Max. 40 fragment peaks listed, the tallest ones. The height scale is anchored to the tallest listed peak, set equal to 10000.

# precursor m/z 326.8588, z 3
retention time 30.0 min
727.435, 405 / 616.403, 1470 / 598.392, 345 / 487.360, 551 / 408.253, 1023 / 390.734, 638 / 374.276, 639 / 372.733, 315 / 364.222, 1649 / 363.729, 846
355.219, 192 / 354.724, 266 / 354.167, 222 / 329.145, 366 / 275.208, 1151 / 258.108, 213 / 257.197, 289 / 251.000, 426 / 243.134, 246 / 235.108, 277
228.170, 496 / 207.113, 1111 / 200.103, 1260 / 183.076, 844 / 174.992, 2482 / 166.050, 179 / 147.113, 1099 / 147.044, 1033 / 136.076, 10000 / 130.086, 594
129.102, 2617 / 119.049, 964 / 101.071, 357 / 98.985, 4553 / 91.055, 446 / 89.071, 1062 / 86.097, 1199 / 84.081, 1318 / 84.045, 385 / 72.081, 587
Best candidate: YAQELVKK, 99%
Modifications: none
Calculated mass: 977.5546 Da
Precursor error: -0.0 ppm
Explained intensity: 70%
Bond coverage: 7 of 7
Residues whose order the peaks leave open: none
Marked peaks: y1+ = 147.113; y2+ = 275.208; y3+ = 374.276; y4+ = 487.360; y5+ = 616.403; y6++ = 372.733; y7++ = 408.253; b2+ = 235.108; y1-H2O+ = 129.102; y1-NH3+ = 130.086; y2-H2O+ = 257.197; y5-H2O+ = 598.392; y6-NH3+ = 727.435; y6-H2O++ = 363.729; y6-NH3++ = 364.222; a2+ = 207.113; int AQ = 200.103; int VK = 228.170; int EL = 243.134; int QE = 258.108; int AQE = 329.145; imm(V) = 72.081; imm(E-H2O) = 84.045; imm(K-NH3) = 84.081; imm(L/I) = 86.097; imm(Q) = 101.071; imm(Y) = 136.076

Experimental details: The sample was taken from Segatella baroniae B14. Recorded for this sample: strain: B14; material: cells; medium: M2-B. The proteins underwent trypsin digestion. The mass spectrometer used was Q Exactive HF, with HCD as the fragmentation method.